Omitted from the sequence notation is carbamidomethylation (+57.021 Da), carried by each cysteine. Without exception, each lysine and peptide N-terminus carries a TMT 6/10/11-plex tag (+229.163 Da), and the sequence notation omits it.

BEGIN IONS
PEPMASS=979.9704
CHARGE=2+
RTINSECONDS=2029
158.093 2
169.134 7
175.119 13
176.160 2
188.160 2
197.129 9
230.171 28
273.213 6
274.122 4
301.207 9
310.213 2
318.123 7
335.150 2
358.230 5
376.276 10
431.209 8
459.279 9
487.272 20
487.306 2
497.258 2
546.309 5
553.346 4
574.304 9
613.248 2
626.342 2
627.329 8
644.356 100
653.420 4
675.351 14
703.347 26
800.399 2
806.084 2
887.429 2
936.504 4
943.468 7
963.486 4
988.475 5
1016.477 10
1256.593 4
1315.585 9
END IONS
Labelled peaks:
y1 +R 175.12
y2 +C 335.15
y5 +PVL 644.36
y8 +PSD 943.47
y11 +PSE 1256.59
b1 +A 301.21
b2 +G 358.23
b3 +E 487.27
b4 +S 574.30
b5 +E 703.35
b6 +P 800.40
b7 +S 887.43
b8 +E 1016.48
b11 +PSD 1315.59
y1-NH3 158.09
y2-NH3 318.12
y3-NH3 431.21
y5-NH3 627.33
a1 273.21
a3 459.28
a4 546.31
a5 675.35
a8 988.48
int(PV-CO) 169.13
int(PV) 197.13
int(LC) 274.12
int(PVL) 310.21
int(PSEPSD) 613.25
whole tag 230.17
Best match: AGESEPSEPSDPVLCR (near certain)
Modified residues: only the fixed ones
Elemental formula: C78[13C]4H132N21[15N]O31S
Monoisotopic mass: 1957.9254 Da
Precursor error: +0.4 ppm
Matched intensity: 90%
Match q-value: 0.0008
Taxon: Mus musculus
Stretches of unproven order: P9-D11, P12-L14

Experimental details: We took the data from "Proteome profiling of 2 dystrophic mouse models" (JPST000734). Sample: Mus musculus. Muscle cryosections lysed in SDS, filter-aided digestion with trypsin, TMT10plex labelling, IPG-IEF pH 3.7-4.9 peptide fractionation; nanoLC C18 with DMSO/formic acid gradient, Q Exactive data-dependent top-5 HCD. Conditions of this sample: strain: C57BL/6 background; material: tibialis anterior muscle; health: mixed: healthy and Duchenne muscular dystrophy models; multiplexed genotypes: wild type, mdx, mdx52 (3 mice each); fraction: IEF fraction 18. The proteins underwent trypsin digestion. The peptide ions were fragmented by HCD; the mass spectrometer was Q Exactive.